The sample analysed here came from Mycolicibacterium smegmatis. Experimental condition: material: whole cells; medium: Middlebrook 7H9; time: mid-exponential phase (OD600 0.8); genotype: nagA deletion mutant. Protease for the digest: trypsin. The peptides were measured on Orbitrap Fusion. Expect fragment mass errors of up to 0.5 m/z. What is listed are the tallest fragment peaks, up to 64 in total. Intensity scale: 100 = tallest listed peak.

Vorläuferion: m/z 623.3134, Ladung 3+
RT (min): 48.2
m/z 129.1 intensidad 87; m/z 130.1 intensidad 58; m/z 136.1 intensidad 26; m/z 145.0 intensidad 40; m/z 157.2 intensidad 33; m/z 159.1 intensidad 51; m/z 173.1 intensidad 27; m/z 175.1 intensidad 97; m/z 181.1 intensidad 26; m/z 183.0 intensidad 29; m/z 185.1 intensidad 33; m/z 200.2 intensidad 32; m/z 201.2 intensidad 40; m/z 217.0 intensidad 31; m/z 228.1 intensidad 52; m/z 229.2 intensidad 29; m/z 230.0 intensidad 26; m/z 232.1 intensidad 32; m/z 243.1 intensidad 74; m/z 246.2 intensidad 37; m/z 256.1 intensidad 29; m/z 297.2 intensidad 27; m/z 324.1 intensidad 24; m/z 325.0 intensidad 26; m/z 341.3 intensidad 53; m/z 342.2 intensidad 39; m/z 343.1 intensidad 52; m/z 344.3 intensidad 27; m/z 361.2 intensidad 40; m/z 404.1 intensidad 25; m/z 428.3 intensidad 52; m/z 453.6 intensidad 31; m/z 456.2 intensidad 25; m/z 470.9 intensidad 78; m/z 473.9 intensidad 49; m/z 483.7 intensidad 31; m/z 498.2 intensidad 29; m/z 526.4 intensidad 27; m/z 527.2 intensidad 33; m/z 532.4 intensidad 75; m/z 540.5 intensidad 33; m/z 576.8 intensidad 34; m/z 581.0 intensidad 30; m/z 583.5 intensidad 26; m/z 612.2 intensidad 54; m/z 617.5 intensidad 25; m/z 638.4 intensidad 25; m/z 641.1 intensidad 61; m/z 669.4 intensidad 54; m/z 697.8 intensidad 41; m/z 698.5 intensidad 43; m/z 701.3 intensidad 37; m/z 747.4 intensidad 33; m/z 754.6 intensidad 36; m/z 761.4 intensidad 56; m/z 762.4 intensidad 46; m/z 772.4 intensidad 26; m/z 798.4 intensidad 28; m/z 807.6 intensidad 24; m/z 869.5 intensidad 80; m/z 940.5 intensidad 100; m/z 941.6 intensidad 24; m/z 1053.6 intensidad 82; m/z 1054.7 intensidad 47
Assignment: SGTDINGAVLAAEHQTAGR 0.99
Modified residues: none
Formula: C76H126N26O29
Calculated monoisotopic mass: 1866.9184 Da
Bond coverage: 15 of 18
From protein: biotin--[biotin carboxyl-carrier protein] ligase (birA, I7G4Z9)
Protein positions: 48-66
Protein's organism: Mycolicibacterium smegmatis
Measured neutral mass: 1866.918 Da
Residues the ladder does not order: S1-G2, G7-A8, T16-A17
Matched peaks:
m/z 129.1 intensidad 87 = ?; m/z 130.1 intensidad 58 = ?; m/z 136.1 intensidad 26 = ?; m/z 145.0 intensidad 40 = b2+; m/z 157.2 intensidad 33 = y1-H2O+; m/z 159.1 intensidad 51 = ?; m/z 173.1 intensidad 27 = ?; m/z 175.1 intensidad 97 = y1+; m/z 181.1 intensidad 26 = b4++; m/z 183.0 intensidad 29 = ?; m/z 185.1 intensidad 33 = ?; m/z 200.2 intensidad 32 = ?; m/z 201.2 intensidad 40 = ?; m/z 217.0 intensidad 31 = ?; m/z 228.1 intensidad 52 = b3-H2O+; m/z 229.2 intensidad 29 = ?; m/z 230.0 intensidad 26 = ?; m/z 232.1 intensidad 32 = y2+; m/z 243.1 intensidad 74 = ?; m/z 246.2 intensidad 37 = b3+; m/z 256.1 intensidad 29 = ?; m/z 297.2 intensidad 27 = ?; m/z 324.1 intensidad 24 = ?; m/z 325.0 intensidad 26 = ?; m/z 341.3 intensidad 53 = ?; m/z 342.2 intensidad 39 = ?; m/z 343.1 intensidad 52 = b4-H2O+; m/z 344.3 intensidad 27 = ?; m/z 361.2 intensidad 40 = b4+; m/z 404.1 intensidad 25 = y4+; m/z 428.3 intensidad 52 = ?; m/z 453.6 intensidad 31 = ?; m/z 456.2 intensidad 25 = ?; m/z 470.9 intensidad 78 = y9++; m/z 473.9 intensidad 49 = ?; m/z 483.7 intensidad 31 = ?; m/z 498.2 intensidad 29 = ?; m/z 526.4 intensidad 27 = ?; m/z 527.2 intensidad 33 = y10++; m/z 532.4 intensidad 75 = y5+; m/z 540.5 intensidad 33 = ?; m/z 576.8 intensidad 34 = y11++; m/z 581.0 intensidad 30 = ?; m/z 583.5 intensidad 26 = ?; m/z 612.2 intensidad 54 = ?; m/z 617.5 intensidad 25 = precursor-H2O+++; m/z 638.4 intensidad 25 = ?; m/z 641.1 intensidad 61 = y13++; m/z 669.4 intensidad 54 = y6+; m/z 697.8 intensidad 41 = y14++; m/z 698.5 intensidad 43 = ?; m/z 701.3 intensidad 37 = ?; m/z 747.4 intensidad 33 = ?; m/z 754.6 intensidad 36 = y15++; m/z 761.4 intensidad 56 = ?; m/z 762.4 intensidad 46 = ?; m/z 772.4 intensidad 26 = ?; m/z 798.4 intensidad 28 = y7+; m/z 807.6 intensidad 24 = ?; m/z 869.5 intensidad 80 = y8+; m/z 940.5 intensidad 100 = y9+; m/z 941.6 intensidad 24 = y9+ 13C; m/z 1053.6 intensidad 82 = y10+; m/z 1054.7 intensidad 47 = y10+ 13C